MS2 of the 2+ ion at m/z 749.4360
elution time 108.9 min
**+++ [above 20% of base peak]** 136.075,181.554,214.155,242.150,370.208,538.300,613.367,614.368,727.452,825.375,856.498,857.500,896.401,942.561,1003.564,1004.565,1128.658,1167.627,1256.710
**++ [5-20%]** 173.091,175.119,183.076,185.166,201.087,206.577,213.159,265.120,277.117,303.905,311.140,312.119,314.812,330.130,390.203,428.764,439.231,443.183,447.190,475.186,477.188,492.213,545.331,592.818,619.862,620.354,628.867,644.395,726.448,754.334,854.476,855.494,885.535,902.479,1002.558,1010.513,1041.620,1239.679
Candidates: {"(cam)-ALQSVGQIVGEVLK": "55%", "another sequence or form": "45%"}
Observed mass: 1496.857 Da
Fragment annotation: 942.561 (y9); 214.155 (a2); 242.150 (b2); 1256.710 (y12); 1128.658 (y11); 538.300 (b5-18); 370.208 (b3); 619.862 (y12-18(2+)); 545.331 (y5); 439.231 (b4-18); 1239.679 (y12-17); 644.395 (y6); 1041.620 (y10); 854.476 (b8); 885.535 (y8); 620.354 (y12-17(2+)); 628.867 (y12(2+))

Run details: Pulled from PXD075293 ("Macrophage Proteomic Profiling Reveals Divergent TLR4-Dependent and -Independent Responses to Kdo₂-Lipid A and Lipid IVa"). Biological source: Mus musculus. Sample conditions: strain: immortalized bone-marrow-derived macrophages (iBMDM); material: cells; genotype: wild type; treatment: Pam3CSK4 priming then transfected Kdo2-lipid A (double stimulation); time: 6 h priming then 24 h transfection. For digestion, trypsin was used. Fragment spectra were generated by HCD and measured on LTQ Orbitrap Elite.